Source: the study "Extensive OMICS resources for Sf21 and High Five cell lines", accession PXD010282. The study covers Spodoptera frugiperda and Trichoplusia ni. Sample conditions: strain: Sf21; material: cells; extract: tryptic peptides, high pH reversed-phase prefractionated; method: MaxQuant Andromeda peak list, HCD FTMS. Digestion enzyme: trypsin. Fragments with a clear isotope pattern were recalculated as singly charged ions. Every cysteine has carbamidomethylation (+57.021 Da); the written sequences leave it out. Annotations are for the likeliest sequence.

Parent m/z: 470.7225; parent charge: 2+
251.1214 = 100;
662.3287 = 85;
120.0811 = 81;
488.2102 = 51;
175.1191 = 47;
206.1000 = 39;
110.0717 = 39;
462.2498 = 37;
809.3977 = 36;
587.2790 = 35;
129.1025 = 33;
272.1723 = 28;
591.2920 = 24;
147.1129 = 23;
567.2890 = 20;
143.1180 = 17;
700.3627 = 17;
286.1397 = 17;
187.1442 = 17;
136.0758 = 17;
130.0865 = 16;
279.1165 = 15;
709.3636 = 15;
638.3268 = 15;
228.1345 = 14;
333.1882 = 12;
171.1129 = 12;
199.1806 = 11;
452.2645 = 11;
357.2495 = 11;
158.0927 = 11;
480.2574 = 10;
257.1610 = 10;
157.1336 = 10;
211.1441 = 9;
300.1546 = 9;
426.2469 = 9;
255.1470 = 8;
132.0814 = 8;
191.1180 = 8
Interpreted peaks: 175.1191 y1 +R, 462.2498 y4 +GMV, 591.2920 y5 +E, 662.3287 y6 +A, 809.3977 y7 +F, 279.1165 b2 +MF, 158.0927 y1-NH3, 257.1610 y2-NH3, 251.1214 a2, 120.0811 Imm-F
Candidate: MFAEGMVR, probability 99%
Theoretical neutral mass: 939.4306 Da
Error: -0.2 ppm
Intensity explained: 45%
Backbone bonds with an ion: 5 of 7
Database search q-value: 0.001
Observed mass: 939.430 Da